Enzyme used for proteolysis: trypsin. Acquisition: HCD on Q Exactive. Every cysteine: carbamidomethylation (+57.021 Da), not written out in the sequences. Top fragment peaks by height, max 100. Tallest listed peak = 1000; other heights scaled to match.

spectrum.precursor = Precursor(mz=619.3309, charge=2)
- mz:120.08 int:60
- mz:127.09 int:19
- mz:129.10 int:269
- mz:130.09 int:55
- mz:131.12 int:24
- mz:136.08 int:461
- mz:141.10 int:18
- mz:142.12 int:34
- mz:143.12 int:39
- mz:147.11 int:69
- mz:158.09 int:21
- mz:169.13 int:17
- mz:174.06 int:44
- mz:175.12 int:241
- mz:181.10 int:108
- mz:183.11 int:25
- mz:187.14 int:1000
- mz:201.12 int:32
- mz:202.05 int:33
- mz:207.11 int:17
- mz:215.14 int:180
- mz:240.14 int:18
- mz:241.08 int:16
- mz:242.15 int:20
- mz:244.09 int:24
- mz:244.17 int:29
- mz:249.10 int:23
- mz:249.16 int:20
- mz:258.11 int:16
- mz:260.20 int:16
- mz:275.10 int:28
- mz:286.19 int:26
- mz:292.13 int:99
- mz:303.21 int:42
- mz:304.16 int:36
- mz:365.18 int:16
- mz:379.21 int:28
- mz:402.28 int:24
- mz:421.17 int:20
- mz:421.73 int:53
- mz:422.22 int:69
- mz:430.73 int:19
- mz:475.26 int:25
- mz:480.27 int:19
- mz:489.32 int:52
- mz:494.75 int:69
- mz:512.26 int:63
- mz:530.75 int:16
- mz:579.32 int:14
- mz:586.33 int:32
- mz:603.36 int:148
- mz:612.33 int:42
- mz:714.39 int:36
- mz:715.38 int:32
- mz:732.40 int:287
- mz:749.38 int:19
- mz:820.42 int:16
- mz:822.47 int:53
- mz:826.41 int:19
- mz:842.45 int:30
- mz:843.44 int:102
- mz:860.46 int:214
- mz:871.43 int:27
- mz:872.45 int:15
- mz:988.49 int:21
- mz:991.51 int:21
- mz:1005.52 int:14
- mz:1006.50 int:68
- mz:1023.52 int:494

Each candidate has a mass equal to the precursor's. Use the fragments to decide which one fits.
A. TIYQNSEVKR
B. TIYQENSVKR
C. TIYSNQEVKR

Result: B, TIYQENSVKR. Tally of matched b and y ions: 9 for A, 11 for B and 8 for C.

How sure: 99%
Annotation: a2 at 187.14, y8 at 1023.52, imm. Y at 136.08, y6 at 732.40, y1 at 175.12, y7 at 860.46, b2 at 215.14, y5 at 603.36, y7-NH3 at 843.44, int YQ at 292.13, y7-NH3²⁺ at 422.22, y8-NH3 at 1006.50, y8²⁺ at 512.26, y7-H2O²⁺ at 421.73, y4 at 489.32, y2 at 303.21, y6-H2O at 714.39, y5-NH3 at 586.33, y6-NH3 at 715.38, y7-H2O at 842.45, y2-NH3 at 286.19, int EN at 244.09, y3 at 402.28, y1-NH3 at 158.09, int YQE at 421.17, y7²⁺ at 430.73, int QE at 258.11, y8-H2O at 1005.52